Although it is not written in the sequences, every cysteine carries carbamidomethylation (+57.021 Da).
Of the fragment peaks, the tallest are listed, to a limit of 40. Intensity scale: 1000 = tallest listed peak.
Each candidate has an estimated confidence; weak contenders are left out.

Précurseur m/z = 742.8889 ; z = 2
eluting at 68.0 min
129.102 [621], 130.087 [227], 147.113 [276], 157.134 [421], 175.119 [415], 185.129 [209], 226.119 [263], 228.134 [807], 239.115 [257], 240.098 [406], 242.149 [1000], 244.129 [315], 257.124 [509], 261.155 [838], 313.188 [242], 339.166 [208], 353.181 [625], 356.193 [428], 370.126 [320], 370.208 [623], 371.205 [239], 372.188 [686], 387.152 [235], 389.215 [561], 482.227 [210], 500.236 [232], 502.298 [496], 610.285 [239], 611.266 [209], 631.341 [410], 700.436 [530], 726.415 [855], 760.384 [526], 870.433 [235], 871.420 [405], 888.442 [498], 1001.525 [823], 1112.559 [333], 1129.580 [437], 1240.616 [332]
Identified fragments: {"129.102": "y1-H2O", "130.087": "y1-NH3", "147.113": "y1", "228.134": "b2", "242.149": "int(LQ)", "244.129": "y2-NH3", "257.124": "int(QQ)", "261.155": "y2", "339.166": "b3-NH3", "356.193": "b3", "370.208": "int(LQQ)", "371.205": "y3-H2O", "372.188": "y3-NH3", "387.152": "int(QEE)", "389.215": "y3", "500.236": "int(LQEE)", "502.298": "y4", "631.341": "y5", "760.384": "y6", "870.433": "y7-H2O", "871.420": "y7-NH3", "888.442": "y7", "1001.525": "y8", "1112.559": "y9-NH3", "1129.580": "y9", "1240.616": "y10-NH3"}
Best match: [+43.0058]-ALQQLQEELQNK
Posterior probability: 0.99
Other possibilities: nothing close
Explained intensity: 70%; Cleavages seen: 10 of 11; Species: Homo sapiens

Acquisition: Organism: Homo sapiens. Peptides were produced with trypsin as the protease. Acquired with HCD fragmentation.